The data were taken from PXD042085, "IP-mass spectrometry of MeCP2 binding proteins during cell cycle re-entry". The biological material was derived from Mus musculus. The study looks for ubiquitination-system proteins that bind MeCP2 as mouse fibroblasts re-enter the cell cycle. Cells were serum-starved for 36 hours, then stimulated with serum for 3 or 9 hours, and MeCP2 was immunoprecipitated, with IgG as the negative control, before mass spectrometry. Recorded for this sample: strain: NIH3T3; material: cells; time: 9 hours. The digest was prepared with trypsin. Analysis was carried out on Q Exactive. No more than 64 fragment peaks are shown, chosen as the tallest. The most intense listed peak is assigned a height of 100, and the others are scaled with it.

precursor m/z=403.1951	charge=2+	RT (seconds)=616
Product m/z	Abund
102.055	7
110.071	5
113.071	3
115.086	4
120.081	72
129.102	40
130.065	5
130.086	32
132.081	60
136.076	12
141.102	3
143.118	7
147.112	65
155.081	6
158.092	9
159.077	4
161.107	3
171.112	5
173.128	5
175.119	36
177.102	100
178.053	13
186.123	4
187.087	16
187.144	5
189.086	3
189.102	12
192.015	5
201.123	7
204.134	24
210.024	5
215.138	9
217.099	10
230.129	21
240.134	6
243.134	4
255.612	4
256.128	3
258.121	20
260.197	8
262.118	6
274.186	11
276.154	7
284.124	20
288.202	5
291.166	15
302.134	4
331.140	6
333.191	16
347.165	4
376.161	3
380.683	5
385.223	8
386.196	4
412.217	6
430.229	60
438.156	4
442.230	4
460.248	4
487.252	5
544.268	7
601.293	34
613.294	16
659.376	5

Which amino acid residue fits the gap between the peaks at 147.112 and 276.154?
A residue mass of 129.043, that of glutamate (E), matches the observed gap of 129.042.

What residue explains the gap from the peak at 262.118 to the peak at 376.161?
The gap comes to 114.043. The residue that fits is asparagine (N), residue mass 114.043.

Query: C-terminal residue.
K (lysine).

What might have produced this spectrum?
[Carbamidomethyl]-FGNPGEK 0.90

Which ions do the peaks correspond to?
147.11 [y1]; 276.15 [y2]; 430.23 [y4]; 544.27 [y5]; 601.29 [y6]; 262.12 [b2]; 376.16 [b3]; 129.10 [y1-H2O]; 130.09 [y1-NH3]; 412.22 [y4-H2O]; 177.10 [a1]; 155.08 [PG internal]; 284.12 [PGE internal]; 102.06 [E immonium]; 120.08 [F immonium]

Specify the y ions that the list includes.
y1, y2, y4, y5 and y6.

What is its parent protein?
Probable ATP-dependent RNA helicase DDX5 (Ddx5, Q61656), residues 34 to 40 (other genes whose proteins hold it: 1).

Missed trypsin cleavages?
It has none.